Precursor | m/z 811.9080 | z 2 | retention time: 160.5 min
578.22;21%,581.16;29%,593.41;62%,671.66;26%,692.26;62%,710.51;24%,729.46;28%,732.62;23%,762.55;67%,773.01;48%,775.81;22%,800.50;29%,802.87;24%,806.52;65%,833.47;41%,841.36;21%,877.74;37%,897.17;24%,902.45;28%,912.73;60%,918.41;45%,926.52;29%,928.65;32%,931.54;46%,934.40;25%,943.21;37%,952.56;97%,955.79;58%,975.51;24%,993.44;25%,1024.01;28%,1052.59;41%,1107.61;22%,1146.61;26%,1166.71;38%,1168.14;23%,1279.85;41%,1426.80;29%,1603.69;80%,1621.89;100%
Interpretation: VPFLDVEMVDISMK [0.99]
Mods: none
Theoretical neutral mass: 1621.8096 Da
Cleavages seen: 8 of 13
Organism: Desulfonema magnum
Observed mass: 1621.801 Da
Order taken from the database: D5-V6, D10-K14
Annotated peaks:
- y5, 593.41
- b6, 671.66
- y6, 692.26
- y13++, 762.55
- b7, 800.50
- precursor-H2O++, 802.87
- y7-NH3, 806.52
- b8, 931.54
- y8, 952.56
- y10, 1166.71
- y11, 1279.85
- y12, 1426.80

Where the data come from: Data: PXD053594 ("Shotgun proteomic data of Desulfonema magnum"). Material from Desulfonema magnum str. Montpellier was analysed. Sample details: material: cells; medium: benzoate; extract: whole-cell lysate, in-solution tryptic digest (shotgun). Proteins were cut into peptides with trypsin. Mass spectrometer used: Bruker Daltonics amaZon series. Fragments were measured at unit resolution, so match them within 0.5 m/z.